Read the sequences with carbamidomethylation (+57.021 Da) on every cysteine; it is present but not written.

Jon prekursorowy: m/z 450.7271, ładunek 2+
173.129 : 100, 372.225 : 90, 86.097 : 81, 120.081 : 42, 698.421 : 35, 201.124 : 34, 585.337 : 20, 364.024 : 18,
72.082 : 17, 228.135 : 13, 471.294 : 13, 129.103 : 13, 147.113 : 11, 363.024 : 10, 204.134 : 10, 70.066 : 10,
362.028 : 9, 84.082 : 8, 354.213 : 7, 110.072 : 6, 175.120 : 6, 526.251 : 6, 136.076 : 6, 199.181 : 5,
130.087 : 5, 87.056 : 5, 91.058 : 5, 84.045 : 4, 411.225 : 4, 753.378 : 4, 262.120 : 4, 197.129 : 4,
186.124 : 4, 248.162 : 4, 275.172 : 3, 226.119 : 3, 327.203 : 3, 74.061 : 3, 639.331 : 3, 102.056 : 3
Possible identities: {"FNIDYTK": "very high, 99%"}
Modified residues: none | Chemical formula: C42H61N9O13 | Calculated mass: 899.4389 Da | Mass error: +0.8 ppm | Matched intensity: 31% | Backbone bonds with an ion: 6 of 6 | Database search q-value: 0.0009 | Protein: LPS-assembly protein LptD (lptD, A0A7H8UA62) | Location: 327-333 | Observed mass: 899.440 Da
Peak assignments:
- T immonium, 74.061
- K-17 immonium, 84.082
- L/I immonium, 86.097
- N immonium, 87.056
- F immonium, 120.081
- y_1-18, 129.103
- y_1-17, 130.087
- Y immonium, 136.076
- y_1, 147.113
- y_2, 248.162
- b_2, 262.120
- y_3, 411.225
- y_4, 526.251
- y_5, 639.331
- y_6, 753.378

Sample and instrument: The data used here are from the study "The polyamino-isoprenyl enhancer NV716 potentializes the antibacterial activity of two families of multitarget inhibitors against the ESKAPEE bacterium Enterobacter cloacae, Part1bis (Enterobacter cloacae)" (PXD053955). The biological material was derived from Enterobacter cloacae. Recorded for this sample: strain: ATCC 23355; material: cell lysate; extract: streptavidin enrichment of click-labelled proteins. The enzyme used for digestion was trypsin. Acquisition instrument: Q Exactive Plus. Fragments with a clear isotope pattern were recalculated as singly charged ions.